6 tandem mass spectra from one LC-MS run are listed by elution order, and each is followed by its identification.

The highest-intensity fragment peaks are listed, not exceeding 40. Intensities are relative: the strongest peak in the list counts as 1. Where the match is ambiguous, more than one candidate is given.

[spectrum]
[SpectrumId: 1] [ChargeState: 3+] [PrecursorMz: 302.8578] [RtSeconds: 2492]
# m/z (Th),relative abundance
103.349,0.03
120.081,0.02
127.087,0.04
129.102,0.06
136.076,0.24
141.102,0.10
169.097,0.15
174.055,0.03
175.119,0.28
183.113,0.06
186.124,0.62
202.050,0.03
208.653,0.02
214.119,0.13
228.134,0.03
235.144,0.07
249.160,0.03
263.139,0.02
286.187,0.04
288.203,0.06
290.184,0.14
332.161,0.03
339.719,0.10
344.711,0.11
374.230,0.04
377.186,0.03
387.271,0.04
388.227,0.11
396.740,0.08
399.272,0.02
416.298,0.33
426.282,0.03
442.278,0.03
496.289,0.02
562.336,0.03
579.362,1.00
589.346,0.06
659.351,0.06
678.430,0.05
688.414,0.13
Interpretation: LNVYIKR via the M+1 peak (0.99)
Formula: C42H72N12O10 | Explained intensity: 73% | Bond coverage: 5 of 6
Ions assigned:
m/z 136.076: imm(Y)
m/z 175.119: y1
m/z 186.124: internal-NV-CO
m/z 208.653: y3++
m/z 214.119: internal-NV
m/z 228.134: b2
m/z 235.144: internal-VY-CO
m/z 263.139: internal-VY
m/z 286.187: y2-NH3
m/z 290.184: y4++
m/z 339.719: y5++
m/z 388.227: y6-NH3++
m/z 396.740: y6++
m/z 399.272: y3-NH3
m/z 416.298: y3
m/z 562.336: y4-NH3
m/z 579.362: y4
m/z 678.430: y5

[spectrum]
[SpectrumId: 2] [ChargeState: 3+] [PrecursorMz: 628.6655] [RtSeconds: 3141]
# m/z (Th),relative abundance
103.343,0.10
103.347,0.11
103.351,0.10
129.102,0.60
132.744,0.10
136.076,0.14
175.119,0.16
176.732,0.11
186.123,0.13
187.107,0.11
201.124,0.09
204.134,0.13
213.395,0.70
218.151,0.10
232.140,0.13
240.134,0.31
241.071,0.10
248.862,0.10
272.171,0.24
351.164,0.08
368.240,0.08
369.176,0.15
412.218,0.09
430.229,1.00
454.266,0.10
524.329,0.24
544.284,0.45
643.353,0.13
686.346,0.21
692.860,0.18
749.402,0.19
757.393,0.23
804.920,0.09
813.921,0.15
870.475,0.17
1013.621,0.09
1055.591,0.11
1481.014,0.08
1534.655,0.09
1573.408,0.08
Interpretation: EKELN(+0.98)VGDKLNVGTNPR (0.95)
Formula: C79H134N24O29 | Explained intensity: 32% | Bond coverage: 9 of 16 | Protein's organism: Stylophora pistillata
Ions assigned:
m/z 175.119: y1
m/z 240.134: b2-H2O
m/z 272.171: y2
m/z 369.176: b3-H2O
m/z 544.284: y5
m/z 643.353: y6
m/z 692.860: y13++
m/z 749.402: y14++
m/z 757.393: y7
m/z 804.920: y15-H2O++
m/z 813.921: y15++
m/z 870.475: y8

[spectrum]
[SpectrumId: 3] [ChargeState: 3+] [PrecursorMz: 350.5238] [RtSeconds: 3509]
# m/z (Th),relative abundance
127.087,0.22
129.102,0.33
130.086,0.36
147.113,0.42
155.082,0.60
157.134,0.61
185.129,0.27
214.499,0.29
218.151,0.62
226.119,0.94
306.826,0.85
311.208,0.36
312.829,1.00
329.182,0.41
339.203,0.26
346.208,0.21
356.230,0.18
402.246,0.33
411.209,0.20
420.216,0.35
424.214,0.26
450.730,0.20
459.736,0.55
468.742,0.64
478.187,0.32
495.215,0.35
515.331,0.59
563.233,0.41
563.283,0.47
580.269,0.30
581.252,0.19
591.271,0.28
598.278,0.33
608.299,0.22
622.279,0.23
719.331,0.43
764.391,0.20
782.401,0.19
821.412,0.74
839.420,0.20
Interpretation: IPGAIDLQAK plus an aluminium ion in place of three protons (+23.958 Da), site not determined (0.90)
Protein's organism: Stylophora pistillata
Ions assigned:
m/z 127.087: internal-PG-CO
m/z 129.102: y1-H2O
m/z 130.086: y1-NH3
m/z 147.113: y1
m/z 155.082: internal-PG
m/z 157.134: internal-AI-CO
m/z 185.129: internal-AI
m/z 218.151: y2
m/z 226.119: internal-PGA
m/z 311.208: a4
m/z 312.829: y9+++
m/z 329.182: y3-NH3
m/z 339.203: b4
m/z 346.208: y3
m/z 411.209: y8-H2O++
m/z 420.216: y8++
m/z 459.736: y9-H2O++
m/z 468.742: y9++
m/z 478.187: internal-PGAID(+23.96)
m/z 580.269: y5-H2O
m/z 581.252: y5-NH3
m/z 591.271: b6
m/z 598.278: y5
m/z 764.391: y7-H2O
m/z 782.401: y7
m/z 821.412: y8-H2O
m/z 839.420: y8

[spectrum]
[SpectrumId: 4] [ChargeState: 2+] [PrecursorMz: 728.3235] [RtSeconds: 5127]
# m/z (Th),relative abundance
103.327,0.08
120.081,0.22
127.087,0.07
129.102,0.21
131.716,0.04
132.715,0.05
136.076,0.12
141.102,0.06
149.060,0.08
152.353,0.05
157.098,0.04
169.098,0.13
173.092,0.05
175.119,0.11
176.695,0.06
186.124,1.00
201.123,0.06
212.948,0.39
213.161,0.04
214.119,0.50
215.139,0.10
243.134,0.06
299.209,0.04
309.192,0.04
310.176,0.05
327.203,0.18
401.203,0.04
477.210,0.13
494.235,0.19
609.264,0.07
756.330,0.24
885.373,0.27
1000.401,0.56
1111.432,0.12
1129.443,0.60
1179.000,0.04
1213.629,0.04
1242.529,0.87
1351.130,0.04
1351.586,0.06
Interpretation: NVLEDEFDW(+31.99)TR (0.90)
Formula: C63H90N16O24 | Explained intensity: 76% | Bond coverage: 8 of 10 | Protein's organism: Stylophora pistillata
Ions assigned:
m/z 120.081: imm(F)
m/z 175.119: y1
m/z 186.124: a2
m/z 213.161: internal-VL
m/z 214.119: b2
m/z 215.139: internal-LE-CO
m/z 243.134: internal-LE
m/z 299.209: a3
m/z 309.192: b3-H2O
m/z 310.176: b3-NH3
m/z 327.203: b3
m/z 477.210: y3-NH3
m/z 494.235: y3
m/z 609.264: y4
m/z 756.330: y5
m/z 885.373: y6
m/z 1000.401: y7
m/z 1111.432: y8-H2O
m/z 1129.443: y8
m/z 1242.529: y9

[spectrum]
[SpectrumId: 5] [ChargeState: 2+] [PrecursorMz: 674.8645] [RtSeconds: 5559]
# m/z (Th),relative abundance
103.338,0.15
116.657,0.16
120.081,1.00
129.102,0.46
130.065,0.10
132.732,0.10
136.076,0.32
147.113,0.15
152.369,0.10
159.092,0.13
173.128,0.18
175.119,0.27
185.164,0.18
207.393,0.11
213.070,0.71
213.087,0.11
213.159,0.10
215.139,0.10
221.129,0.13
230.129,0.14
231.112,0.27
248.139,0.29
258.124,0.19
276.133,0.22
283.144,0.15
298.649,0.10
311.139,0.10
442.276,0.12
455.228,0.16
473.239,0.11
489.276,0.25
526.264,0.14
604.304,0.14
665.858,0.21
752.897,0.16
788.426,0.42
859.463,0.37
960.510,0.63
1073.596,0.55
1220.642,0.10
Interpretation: QFITALAN(+0.98)SLNR (0.99)
Formula: C59H97N17O19 | Explained intensity: 51% | Bond coverage: 7 of 11 | Protein's organism: Stylophora pistillata
Ions assigned:
m/z 120.081: imm(F)
m/z 175.119: y1
m/z 215.139: internal-IT
m/z 248.139: a2
m/z 258.124: b2-H2O
m/z 276.133: b2
m/z 473.239: b4-NH3
m/z 489.276: y4
m/z 604.304: y5
m/z 665.858: p-H2O++
m/z 788.426: y7
m/z 859.463: y8
m/z 960.510: y9
m/z 1073.596: y10

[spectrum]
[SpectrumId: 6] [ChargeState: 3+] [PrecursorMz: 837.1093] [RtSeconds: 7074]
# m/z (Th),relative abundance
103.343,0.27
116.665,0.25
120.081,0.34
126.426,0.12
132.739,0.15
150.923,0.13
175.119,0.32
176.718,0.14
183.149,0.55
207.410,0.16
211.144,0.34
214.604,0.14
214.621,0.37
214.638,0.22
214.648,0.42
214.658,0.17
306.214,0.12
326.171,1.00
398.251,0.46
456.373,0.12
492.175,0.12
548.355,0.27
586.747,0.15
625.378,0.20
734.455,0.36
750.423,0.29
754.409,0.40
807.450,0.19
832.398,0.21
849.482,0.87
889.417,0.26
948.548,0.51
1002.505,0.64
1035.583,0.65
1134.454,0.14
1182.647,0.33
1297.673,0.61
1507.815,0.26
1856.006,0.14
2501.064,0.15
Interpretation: IRQPSC(+47.98)VGLPLDFSVDSVLFLR (0.85)
Formula: C112H181N29O34S | Explained intensity: 68% | Bond coverage: 12 of 21 | Protein's organism: Stylophora pistillata
Ions assigned:
m/z 120.081: imm(F)
m/z 175.119: y1
m/z 183.149: internal-LP-CO
m/z 211.144: internal-LP
m/z 326.171: internal-PLD
m/z 398.251: b3
m/z 492.175: internal-PSC(+47.98)VG
m/z 548.355: y4
m/z 734.455: y6
m/z 754.409: y13++
m/z 832.398: b7
m/z 849.482: y7
m/z 889.417: b8
m/z 948.548: y8
m/z 1002.505: b9
m/z 1035.583: y9
m/z 1182.647: y10
m/z 1297.673: y11
m/z 1507.815: y13

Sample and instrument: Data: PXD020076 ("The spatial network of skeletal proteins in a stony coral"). Sampled organism(s): Stylophora pistillata. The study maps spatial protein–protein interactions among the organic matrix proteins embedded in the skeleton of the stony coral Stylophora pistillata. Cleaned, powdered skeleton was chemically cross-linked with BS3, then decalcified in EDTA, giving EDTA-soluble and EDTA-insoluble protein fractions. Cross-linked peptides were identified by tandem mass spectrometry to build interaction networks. The protein sample was treated with trypsin for digestion. Acquisition instrument: Q Exactive HF.